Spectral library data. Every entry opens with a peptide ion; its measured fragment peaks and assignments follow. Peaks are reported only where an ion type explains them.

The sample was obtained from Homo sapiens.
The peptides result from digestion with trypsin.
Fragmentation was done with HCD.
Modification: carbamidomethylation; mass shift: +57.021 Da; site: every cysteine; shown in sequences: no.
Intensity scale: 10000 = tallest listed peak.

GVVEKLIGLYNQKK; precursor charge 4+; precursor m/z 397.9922
<pre>
- 129.103 10000 <a2>
- 130.087 272 <y1-NH3>
- 136.076 2057 <imm. Y>
- 143.119 701 <int IG-CO>
- 147.113 364 <y1>
- 157.098 1613 <b2>
- 171.114 199 <int IG>
- 199.181 511 <int LI-CO>
- 201.124 1565 <int VE-CO>
- 227.177 202 <int LI>
- 229.119 710 <int VE>
- 240.135 1159 <int EK-H2O>
- 243.110 336 <int NQ>
- 258.145 406 <int EK>
- 275.208 499 <y2>
- 284.198 197 <int LIG>
- 332.179 212 <y5-NH3 2+>
- 340.691 706 <y5 2+>
- 386.245 244 <y3-NH3>
- 403.268 321 <y3>
- 406.174 217 <int YNQ>
- 412.293 288 <int KLIG>
- 425.744 1501 <y7 2+>
- 470.297 479 <int VEKL>
- 478.290 1108 <y12 3+>
- 478.625 1198 <y12 3+ isotope>
- 482.286 782 <y8 2+>
- 500.288 481 <y4-NH3>
- 517.311 1589 <y4>
- 538.829 471 <y9 2+>
- 594.365 299 <y10-NH3 2+>
- 602.876 1521 <y10 2+>
- 626.386 372 <b6>
- 658.394 520 <y11-H2O 2+>
- 663.346 420 <y5-NH3>
- 667.400 558 <y11 2+>
- 667.897 671 <y11 2+ isotope>
- 680.375 2522 <y5>
- 793.458 378 <y6>
- 850.481 2319 <y7>
- 963.564 1070 <y8>
- 1076.653 482 <y9>
</pre>
ID confidence: confident